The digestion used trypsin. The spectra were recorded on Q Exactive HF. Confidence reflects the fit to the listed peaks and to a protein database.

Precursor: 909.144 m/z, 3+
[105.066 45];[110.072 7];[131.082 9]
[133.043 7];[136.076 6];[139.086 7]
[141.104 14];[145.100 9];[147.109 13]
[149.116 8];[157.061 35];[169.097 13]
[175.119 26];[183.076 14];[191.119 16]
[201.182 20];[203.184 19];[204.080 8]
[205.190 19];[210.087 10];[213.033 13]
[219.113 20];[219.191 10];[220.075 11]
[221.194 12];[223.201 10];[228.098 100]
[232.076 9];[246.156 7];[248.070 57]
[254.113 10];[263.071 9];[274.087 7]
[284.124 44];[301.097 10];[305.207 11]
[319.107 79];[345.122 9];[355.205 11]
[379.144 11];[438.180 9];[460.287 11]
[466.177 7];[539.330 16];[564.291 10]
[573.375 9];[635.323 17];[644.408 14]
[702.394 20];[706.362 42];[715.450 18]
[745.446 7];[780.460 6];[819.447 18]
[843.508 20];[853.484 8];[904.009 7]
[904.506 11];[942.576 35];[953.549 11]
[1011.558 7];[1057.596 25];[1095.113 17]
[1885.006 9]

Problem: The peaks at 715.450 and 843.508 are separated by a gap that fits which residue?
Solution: Gap 128.058: glutamine (Q), residue mass 128.059.

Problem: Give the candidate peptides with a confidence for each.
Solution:
1. SC[Carbamidomethyl]AFAPADVTSEK[iTRAQ8plex]DVQAALTLAR [99%]

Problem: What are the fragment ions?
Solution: 133.04 immonium C(cam); 175.12 y1; 220.08 a2; 246.16 y2; 248.07 b2; 284.12 PAD internal; 301.10 b3-H2O; 319.11 b3; 379.14 C[Carbamidomethyl]AF internal; 438.18 a4; 460.29 y4; 466.18 b4; 573.38 y5; 644.41 y6; 715.45 y7; 745.45 y11++; 843.51 y8; 853.48 y13++; 904.01 y14++; 904.51 y14++ M+1; 942.58 y9; 953.55 y15++; 1057.60 y10; 1095.11 y18++

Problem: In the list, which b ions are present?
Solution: b2, b3 and b4.

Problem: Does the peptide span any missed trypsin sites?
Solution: missed=1; after K13.

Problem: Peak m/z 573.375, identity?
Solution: m/z 573.375 is due to y5, that is, the last 5 residues (LTLAR), charge 1+.

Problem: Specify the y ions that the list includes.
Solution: y1, y2, y4, y5, y6, y7, y8, y9, y10, y11, y13, y14, y15 and y18.